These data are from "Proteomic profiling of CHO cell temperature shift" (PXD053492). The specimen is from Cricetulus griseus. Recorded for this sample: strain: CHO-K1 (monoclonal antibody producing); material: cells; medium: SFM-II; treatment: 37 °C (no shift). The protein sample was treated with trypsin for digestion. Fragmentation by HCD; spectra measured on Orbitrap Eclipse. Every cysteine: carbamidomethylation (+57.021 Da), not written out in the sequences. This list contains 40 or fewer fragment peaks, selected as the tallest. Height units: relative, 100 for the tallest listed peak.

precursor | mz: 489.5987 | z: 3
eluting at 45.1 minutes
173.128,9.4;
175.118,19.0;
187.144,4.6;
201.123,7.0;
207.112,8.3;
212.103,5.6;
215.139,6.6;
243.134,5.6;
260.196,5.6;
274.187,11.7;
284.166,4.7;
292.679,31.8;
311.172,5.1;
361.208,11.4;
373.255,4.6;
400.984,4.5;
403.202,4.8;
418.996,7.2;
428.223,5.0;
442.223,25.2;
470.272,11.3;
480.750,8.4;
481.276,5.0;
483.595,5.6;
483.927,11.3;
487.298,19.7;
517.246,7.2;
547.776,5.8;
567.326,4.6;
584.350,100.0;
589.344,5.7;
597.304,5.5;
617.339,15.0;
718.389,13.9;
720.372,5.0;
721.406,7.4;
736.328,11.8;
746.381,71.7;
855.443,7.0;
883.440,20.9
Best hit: RLEAFEHPNVVR (firm, 99%)
Modifications: none | Molecular formula: C65H103N21O18 | Monoisotopic mass: 1465.7790 Da | Intensity explained: 82% | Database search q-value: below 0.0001 | Observed mass: 1465.774 Da
Identified fragments: 175.118 is y(1) | 274.187 is y(2) | 373.255 is y(3) | 487.298 is y(4) | 584.350 is y(5) | 292.679 is y(5)++ | 721.406 is y(6) | 361.208 is y(6)++ | 470.272 is b(4) | 617.339 is b(5) | 746.381 is b(6) | 883.440 is b(7) | 442.223 is b(7)++ | 547.776 is b(9)++ | 597.304 is b(10)++ | 567.326 is y(5)-NH3 | 284.166 is y(5)-NH3++ | 589.344 is a(5) | 718.389 is a(6) | 855.443 is a(7) | 483.595 is parent-H2O+++ | 483.927 is parent-NH3+++ | 212.103 is int PN | 215.139 is int LE-CO | 243.134 is int LE | 311.172 is int PNV